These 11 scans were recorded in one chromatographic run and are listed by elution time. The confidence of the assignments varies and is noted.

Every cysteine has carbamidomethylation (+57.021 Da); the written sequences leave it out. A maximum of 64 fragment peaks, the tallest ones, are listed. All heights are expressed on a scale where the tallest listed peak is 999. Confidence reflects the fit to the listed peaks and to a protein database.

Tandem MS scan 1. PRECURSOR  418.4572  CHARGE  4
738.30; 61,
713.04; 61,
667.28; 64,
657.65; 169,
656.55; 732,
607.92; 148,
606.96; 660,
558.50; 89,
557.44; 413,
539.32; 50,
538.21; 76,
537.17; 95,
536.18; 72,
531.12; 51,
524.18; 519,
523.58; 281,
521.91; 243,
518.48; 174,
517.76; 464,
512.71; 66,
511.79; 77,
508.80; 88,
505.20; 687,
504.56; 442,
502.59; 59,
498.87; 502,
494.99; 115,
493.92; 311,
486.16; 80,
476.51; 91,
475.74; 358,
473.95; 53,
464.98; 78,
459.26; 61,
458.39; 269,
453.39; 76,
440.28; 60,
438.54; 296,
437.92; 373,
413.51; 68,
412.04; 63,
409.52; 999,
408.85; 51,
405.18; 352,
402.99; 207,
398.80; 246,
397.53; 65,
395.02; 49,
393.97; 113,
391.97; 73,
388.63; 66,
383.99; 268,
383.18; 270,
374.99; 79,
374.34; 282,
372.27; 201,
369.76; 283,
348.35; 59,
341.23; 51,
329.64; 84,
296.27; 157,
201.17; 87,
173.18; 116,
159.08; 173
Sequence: no reliable match

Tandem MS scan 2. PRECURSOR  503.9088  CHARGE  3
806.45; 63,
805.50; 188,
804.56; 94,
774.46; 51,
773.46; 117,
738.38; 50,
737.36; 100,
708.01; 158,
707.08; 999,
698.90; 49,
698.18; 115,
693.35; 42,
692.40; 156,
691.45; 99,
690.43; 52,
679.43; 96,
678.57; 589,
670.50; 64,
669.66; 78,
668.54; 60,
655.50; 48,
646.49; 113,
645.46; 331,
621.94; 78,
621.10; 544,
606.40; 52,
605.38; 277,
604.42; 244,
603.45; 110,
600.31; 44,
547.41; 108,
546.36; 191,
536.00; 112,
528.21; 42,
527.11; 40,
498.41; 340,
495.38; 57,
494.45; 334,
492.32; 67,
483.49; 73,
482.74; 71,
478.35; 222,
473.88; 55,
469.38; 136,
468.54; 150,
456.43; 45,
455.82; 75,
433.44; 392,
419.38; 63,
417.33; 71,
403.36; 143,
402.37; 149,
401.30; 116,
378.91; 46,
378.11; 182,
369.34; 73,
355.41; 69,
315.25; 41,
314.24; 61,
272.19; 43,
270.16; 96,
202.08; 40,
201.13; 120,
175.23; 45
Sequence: unidentified

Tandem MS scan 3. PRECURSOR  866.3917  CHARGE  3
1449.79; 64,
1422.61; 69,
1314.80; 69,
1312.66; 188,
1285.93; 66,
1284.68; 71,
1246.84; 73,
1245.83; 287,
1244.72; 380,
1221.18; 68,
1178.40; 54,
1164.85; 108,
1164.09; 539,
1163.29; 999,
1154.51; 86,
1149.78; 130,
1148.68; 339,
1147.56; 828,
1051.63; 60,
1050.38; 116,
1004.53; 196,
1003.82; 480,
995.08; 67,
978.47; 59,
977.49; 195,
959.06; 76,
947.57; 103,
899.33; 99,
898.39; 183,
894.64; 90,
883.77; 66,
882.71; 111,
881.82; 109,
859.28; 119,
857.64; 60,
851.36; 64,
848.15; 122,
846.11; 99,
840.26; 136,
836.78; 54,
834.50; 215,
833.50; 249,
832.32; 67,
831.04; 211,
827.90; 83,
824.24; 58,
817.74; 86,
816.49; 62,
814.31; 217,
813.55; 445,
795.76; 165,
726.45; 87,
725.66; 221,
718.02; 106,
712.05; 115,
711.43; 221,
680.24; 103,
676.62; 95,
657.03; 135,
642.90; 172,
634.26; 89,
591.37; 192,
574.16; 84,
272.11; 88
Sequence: unassigned

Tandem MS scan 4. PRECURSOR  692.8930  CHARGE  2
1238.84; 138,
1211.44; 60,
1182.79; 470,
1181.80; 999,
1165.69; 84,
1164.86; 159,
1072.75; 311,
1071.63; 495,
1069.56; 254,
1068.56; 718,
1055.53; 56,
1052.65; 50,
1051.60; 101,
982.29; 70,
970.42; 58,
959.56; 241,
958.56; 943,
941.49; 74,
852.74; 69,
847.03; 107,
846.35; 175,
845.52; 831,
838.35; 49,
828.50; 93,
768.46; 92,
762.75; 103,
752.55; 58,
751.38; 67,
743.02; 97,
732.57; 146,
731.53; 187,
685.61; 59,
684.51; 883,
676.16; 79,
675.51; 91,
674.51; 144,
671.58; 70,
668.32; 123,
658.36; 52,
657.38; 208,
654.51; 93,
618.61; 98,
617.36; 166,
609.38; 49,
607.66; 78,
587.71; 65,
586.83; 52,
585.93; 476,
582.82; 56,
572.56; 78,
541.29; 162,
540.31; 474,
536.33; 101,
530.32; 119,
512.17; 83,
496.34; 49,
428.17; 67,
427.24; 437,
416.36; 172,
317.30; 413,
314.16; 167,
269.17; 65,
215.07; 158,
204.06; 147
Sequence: unknown

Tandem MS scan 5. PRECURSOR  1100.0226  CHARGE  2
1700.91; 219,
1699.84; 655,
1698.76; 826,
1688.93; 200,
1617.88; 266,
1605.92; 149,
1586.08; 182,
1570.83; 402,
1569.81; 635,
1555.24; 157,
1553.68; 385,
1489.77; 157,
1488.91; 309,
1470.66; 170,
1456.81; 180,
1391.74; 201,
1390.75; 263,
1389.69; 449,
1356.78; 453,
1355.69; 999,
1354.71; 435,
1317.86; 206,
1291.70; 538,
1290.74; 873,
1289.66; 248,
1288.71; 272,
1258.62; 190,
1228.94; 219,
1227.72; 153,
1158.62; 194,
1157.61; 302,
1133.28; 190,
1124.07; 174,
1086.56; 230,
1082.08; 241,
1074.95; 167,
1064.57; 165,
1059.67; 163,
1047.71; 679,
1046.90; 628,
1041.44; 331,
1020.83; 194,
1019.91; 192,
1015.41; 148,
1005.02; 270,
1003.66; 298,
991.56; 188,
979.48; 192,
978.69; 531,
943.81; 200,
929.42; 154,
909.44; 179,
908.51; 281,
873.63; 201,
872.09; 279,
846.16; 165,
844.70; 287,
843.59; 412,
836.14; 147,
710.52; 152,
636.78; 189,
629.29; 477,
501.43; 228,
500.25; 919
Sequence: none found

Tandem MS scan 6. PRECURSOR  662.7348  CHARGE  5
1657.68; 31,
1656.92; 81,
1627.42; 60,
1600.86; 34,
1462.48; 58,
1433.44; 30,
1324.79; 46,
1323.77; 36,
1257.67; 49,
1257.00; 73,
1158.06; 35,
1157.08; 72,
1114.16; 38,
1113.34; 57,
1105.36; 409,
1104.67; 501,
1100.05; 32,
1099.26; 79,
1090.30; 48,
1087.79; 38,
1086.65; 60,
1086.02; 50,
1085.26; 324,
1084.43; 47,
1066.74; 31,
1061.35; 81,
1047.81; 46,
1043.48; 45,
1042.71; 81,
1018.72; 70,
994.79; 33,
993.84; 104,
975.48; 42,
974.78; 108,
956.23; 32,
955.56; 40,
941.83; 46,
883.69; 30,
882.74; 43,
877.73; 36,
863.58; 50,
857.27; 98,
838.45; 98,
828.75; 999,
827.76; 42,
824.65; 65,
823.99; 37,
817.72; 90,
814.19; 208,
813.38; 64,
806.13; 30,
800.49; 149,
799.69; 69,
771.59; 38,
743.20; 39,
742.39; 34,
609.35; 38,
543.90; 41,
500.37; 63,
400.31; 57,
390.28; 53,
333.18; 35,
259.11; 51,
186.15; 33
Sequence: unassigned

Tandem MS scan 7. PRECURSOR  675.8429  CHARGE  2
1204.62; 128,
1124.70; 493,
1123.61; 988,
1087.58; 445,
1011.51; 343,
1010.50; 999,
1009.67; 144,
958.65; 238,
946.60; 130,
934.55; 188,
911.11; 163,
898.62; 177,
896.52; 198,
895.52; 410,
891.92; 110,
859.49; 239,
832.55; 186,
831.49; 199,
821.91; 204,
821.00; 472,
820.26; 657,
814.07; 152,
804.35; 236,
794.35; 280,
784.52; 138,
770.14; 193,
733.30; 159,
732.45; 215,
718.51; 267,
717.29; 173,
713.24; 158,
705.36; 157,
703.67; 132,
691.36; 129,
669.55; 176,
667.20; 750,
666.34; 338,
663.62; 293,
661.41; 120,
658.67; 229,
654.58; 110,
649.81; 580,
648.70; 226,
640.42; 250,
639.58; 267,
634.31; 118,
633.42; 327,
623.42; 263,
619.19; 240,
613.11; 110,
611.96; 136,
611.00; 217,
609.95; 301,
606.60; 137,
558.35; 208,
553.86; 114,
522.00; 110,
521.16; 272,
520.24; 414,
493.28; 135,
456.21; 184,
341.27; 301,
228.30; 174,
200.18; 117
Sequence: IARNGTAM(+15.99)TSQGK (likely, 75%); or none of these (long shot, 25%)
What each peak is: 341.27 is b3, 520.24 is y5, 831.49 is b8, 1010.50 is y10, 1011.51 is y10 isotope, 1204.62 is b12

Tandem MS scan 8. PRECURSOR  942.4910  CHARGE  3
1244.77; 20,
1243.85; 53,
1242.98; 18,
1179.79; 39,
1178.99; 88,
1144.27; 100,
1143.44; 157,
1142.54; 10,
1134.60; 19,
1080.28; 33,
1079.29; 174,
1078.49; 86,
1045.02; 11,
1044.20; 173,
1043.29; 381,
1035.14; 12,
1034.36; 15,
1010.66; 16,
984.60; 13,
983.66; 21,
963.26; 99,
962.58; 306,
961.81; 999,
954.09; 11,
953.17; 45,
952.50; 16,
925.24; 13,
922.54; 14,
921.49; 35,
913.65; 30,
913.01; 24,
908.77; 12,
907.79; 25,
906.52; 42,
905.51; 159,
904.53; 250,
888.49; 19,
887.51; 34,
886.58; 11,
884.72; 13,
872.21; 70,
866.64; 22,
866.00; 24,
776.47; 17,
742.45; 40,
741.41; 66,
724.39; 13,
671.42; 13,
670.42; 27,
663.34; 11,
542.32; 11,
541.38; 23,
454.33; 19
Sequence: unassigned

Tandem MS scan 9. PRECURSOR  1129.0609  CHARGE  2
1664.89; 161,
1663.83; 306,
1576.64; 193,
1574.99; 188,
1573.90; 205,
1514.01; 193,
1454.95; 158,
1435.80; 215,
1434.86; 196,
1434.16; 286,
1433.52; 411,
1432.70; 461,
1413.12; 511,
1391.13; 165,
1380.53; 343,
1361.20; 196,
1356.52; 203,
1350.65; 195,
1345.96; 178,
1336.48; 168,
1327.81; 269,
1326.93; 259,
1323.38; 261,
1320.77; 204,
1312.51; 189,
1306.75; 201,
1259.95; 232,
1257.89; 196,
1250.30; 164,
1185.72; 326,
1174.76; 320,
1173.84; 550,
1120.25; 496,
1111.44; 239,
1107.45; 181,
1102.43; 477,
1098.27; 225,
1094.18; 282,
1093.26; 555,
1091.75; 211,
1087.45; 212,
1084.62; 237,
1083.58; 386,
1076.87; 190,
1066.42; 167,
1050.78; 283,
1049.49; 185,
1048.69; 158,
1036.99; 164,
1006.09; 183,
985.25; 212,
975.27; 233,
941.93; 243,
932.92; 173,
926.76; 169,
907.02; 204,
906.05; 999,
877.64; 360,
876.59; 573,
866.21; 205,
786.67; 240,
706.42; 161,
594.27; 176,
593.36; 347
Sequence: DMGFSGVQNFPTVGLIDGVFR at M+1 (very likely, 90%)
Elemental formula: C102H154N26O30S | Calculated monoisotopic mass: 2255.1045 Da
What each peak is: 593.36 is y5, 594.27 is y5 isotope, 706.42 is y6, 876.59 is y8, 877.64 is y8 isotope, 1066.42 is b10-NH3, 1076.87 is y10, 1083.58 is b10, 1084.62 is b10 isotope, 1173.84 is y11, 1174.76 is y11 isotope, 1320.77 is y12, 1380.53 is b13, 1434.86 is y13, 1435.80 is y13 isotope, 1663.83 is b16, 1664.89 is b16 isotope

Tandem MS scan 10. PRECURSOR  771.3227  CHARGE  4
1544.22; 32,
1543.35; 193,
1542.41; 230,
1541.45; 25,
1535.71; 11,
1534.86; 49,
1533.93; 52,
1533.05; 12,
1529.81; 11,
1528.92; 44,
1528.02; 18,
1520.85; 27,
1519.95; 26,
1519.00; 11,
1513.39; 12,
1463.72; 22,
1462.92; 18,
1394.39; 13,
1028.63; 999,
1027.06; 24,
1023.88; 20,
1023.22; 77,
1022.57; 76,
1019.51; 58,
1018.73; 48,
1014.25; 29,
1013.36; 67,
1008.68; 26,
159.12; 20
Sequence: no confident match

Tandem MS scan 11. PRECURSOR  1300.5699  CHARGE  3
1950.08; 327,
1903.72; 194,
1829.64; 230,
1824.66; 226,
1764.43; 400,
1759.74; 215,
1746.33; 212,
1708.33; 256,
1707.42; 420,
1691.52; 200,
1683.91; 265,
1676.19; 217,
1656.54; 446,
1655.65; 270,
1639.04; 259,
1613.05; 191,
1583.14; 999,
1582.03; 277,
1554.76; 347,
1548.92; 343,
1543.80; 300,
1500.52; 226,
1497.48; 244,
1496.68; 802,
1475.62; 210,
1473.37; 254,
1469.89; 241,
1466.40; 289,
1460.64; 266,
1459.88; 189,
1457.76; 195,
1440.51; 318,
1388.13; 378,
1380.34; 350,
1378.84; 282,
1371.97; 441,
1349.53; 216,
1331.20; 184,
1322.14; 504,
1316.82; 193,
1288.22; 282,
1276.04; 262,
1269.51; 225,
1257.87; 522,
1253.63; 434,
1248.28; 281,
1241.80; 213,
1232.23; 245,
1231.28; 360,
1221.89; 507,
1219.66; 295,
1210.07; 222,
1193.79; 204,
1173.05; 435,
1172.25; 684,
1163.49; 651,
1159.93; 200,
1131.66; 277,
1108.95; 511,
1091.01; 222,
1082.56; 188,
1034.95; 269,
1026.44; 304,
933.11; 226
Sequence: not identified

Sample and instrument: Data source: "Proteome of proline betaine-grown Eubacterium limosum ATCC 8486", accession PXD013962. The sample originates from Eubacterium limosum. Experimental condition: strain: ATCC 8486; material: cells; medium: defined medium with 50 mM proline betaine; treatment: growth substrate proline betaine. The proteins had been digested by trypsin. MS used: Orbitrap Fusion. Fragment tolerance: 0.5 m/z.